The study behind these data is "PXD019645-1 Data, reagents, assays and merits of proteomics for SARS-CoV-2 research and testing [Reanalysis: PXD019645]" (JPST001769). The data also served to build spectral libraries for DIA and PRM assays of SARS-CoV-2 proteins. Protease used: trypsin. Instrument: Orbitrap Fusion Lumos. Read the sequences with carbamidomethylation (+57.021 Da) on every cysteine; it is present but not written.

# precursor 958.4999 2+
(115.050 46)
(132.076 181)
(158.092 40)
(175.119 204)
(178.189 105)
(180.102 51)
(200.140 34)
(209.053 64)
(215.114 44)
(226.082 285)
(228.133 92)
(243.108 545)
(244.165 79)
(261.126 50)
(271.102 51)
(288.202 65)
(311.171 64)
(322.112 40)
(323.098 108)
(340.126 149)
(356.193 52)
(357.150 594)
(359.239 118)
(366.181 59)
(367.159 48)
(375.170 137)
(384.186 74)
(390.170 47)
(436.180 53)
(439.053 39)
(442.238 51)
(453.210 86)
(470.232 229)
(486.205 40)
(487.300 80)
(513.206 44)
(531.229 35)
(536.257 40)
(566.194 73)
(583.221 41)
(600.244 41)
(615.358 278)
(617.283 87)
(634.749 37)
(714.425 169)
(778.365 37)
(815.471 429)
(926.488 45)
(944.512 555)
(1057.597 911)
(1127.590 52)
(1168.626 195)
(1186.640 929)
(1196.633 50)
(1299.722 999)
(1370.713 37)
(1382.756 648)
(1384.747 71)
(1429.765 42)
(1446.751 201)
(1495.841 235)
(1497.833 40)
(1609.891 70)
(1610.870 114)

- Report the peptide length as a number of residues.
  It has 16 residues.

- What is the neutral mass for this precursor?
  M = (m/z − 1.00728) × 2 = 1914.985 Da.

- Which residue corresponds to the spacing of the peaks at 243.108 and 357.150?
  A gap of 114.042 fits asparagine (N), residue mass 114.043.

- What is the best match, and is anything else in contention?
  NQNLM[+15.9949]LELETVQQALR - confident, 99%

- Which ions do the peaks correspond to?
  158.092 = y1-NH3, 175.119 = y1, 200.140 = internal-NL-CO, 215.114 = a2, 226.082 = b2-NH3, 228.133 = internal-NL, 243.108 = b2, 261.126 = internal-LM[+15.9949], 288.202 = y2, 340.126 = b3-NH3, 356.193 = internal-QNL, 357.150 = b3, 359.239 = y3, 375.170 = internal-NLM[+15.9949], 390.170 = internal-M[+15.9949]LE, 442.238 = a4, 453.210 = b4-NH3, 470.232 = b4, 487.300 = y4, 600.244 = b5-NH3, 615.358 = y5, 714.425 = y6, 815.471 = y7, 944.512 = y8, 1057.597 = y9, 1168.626 = y10-H2O, 1186.640 = y10, 1299.722 = y11, 1382.756 = y12-CH4SO, 1446.751 = y12, 1495.841 = y13-CH4SO, 1609.891 = y14-CH4SO

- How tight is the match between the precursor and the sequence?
  m/z calculated: 958.4989. Resulting error: +1.0 ppm.